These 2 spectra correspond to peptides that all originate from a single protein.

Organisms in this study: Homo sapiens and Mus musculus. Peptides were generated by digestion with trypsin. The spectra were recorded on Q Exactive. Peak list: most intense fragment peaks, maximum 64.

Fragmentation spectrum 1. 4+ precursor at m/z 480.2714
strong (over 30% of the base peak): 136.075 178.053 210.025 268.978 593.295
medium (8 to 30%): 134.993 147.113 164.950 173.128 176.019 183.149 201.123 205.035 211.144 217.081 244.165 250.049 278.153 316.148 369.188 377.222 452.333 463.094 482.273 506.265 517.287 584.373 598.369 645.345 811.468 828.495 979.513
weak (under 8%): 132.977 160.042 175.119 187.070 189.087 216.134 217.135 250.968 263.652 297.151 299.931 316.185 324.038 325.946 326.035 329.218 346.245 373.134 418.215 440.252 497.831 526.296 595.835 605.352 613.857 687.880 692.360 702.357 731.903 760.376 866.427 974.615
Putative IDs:
* KSIQSGPLKISSVSEVMK - very strong
Assigned peaks: 593.295 y5, 147.113 y1, 278.153 y2, 377.222 y3, 811.468 b8, 316.148 int VSE, 979.513 y9, 506.265 y4, 329.218 b3, 263.652 b5-H2O++, 866.427 y8, 440.252 b4-NH3, 216.134 b2, 687.880 y13++, 297.151 y5++, 526.296 b5-H2O, 613.857 b12++, 692.360 y6

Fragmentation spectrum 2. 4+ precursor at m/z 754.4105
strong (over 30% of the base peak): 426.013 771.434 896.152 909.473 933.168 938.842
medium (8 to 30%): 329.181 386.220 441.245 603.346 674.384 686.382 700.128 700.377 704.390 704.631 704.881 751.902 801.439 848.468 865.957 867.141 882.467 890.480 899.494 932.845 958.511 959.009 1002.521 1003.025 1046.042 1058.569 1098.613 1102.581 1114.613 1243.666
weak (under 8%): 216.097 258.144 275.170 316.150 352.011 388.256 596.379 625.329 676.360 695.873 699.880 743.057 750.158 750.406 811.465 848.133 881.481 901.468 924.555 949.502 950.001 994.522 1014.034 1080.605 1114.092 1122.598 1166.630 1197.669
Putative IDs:
* SIQSGPLKISSVSEVMKESKQPASQLQK - very strong
Assigned peaks: 771.434 y7, 896.152 y25+++, 938.842 y26+++, 909.473 y16++, 386.220 y7++, 1046.042 y19++, 867.141 y24+++, 329.181 b3, 959.009 y17++, 751.902 y13++, 1058.569 b20++, 1003.025 y18++ 13C, 603.346 y5, 1102.581 y20++, 1114.613 y10, 848.468 y23+++ 13C, 882.467 y8-NH3, 801.439 y14++, 686.382 y12++, 1002.521 y18++, 1098.613 b11, 441.245 y8-H2O++, 865.957 y15++, 1243.666 y11, 899.494 y8, 674.384 y6, 950.001 y17-H2O++, 1114.092 b21-NH3++, 216.097 int QS, 811.465 b8, 924.555 b9, 1080.605 b11-H2O, 1122.598 b21++, 275.170 y2, 258.144 y2-NH3, 750.406 prec-NH3++++ 13C, 848.133 y23+++, 625.329 int PASQLQ, 316.150 int VSE, 388.256 y3, 750.158 prec-NH3++++, 881.481 y8-H2O, 994.522 b19++, 1166.630 y21++

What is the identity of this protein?
MICOS complex subunit MIC60 (IMMT, Q16891, Homo sapiens).

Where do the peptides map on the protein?
KSIQSGPLKISSVSEVMK (102-119), SIQSGPLKISSVSEVMKESKQPASQLQK (103-130).

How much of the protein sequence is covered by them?
29 of its 758 residues (4%).